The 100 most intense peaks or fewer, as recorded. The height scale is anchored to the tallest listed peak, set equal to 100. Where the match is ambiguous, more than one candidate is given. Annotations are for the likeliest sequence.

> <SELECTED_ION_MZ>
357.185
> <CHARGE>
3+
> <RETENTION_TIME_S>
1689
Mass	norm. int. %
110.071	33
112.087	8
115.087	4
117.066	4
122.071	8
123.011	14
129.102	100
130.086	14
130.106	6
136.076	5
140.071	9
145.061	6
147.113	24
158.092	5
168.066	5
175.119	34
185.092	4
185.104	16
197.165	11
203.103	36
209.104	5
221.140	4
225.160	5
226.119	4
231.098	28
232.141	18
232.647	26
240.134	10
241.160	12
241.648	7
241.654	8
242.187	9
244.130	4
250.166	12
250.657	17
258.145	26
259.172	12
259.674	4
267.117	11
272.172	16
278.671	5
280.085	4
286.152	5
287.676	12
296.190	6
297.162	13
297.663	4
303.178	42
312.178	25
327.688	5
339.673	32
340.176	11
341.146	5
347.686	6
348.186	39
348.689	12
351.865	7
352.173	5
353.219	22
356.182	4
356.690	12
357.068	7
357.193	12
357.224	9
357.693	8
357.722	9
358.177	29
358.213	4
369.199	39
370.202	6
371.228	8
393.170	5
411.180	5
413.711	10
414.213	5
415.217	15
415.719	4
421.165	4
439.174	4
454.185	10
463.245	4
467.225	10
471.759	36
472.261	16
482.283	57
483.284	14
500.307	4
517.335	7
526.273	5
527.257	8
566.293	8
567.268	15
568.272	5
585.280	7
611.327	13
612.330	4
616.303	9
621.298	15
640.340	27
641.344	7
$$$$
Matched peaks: 110.071 (imm. H); 112.087 (imm. R-NH3); 117.066 (a2+); 145.061 (b2+); 158.092 (y1-NH3+); 175.119 (y1+); 226.119 (b3-H2O+); 244.130 (b3+); 312.178 (y2+); 327.688 (y5++); 413.711 (y7++); 414.213 (y7++ M+1); 463.245 (y8++); 526.273 (y4+)
Peptide: SGVGDKVN(deam)HR
Est. probability: 0.80
Neutral mass: 1068.533 Da

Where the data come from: The digestion used trypsin. Acquisition details: instrument Orbitrap Exploris 480, fragmentation HCD.